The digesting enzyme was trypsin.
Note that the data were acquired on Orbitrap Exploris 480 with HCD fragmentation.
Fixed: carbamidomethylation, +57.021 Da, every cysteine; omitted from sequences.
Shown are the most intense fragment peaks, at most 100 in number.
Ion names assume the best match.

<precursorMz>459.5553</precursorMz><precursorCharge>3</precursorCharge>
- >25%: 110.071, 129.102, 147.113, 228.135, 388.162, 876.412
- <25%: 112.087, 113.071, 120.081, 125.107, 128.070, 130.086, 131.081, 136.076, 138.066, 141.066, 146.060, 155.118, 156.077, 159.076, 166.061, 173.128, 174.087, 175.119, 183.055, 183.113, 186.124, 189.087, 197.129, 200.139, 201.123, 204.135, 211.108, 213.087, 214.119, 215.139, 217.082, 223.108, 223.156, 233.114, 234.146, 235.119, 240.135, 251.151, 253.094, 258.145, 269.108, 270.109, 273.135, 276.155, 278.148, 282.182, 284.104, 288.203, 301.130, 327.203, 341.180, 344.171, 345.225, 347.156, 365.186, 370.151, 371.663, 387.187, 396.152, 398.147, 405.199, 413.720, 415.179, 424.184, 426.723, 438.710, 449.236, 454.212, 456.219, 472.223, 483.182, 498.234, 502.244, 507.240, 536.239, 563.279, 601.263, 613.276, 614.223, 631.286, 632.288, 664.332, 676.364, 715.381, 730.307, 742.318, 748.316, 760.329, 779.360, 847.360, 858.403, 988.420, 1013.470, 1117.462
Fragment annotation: 147.11 y1, 276.16 y2, 405.20 y3, 536.24 y4, 664.33 y5, 779.36 y6, 876.41 y7, 438.71 y7++, 1013.47 y8, 507.24 y8++, 632.29 y10++, 201.12 b2, 129.10 y1-H2O, 130.09 y1-NH3, 258.15 y2-H2O, 387.19 y3-H2O, 858.40 y7-H2O, 498.23 y8-H2O++, 183.11 b2-H2O, 173.13 a2, 213.09 int PD, 235.12 int HP, 273.14 int YH-CO, 301.13 int YH, 341.18 int PDK, 370.15 int SYH-H2O, 388.16 int SYH, 472.22 int PDKM, 601.26 int PDKME, 730.31 int PDKMEE, 110.07 Imm-H, 136.08 Imm-Y
Candidate: LSYHPDKMEEK (high, 99%)
PTMs: none | Calculated monoisotopic mass: 1375.6442 Da | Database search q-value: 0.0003 | Measured neutral mass: 1375.644 Da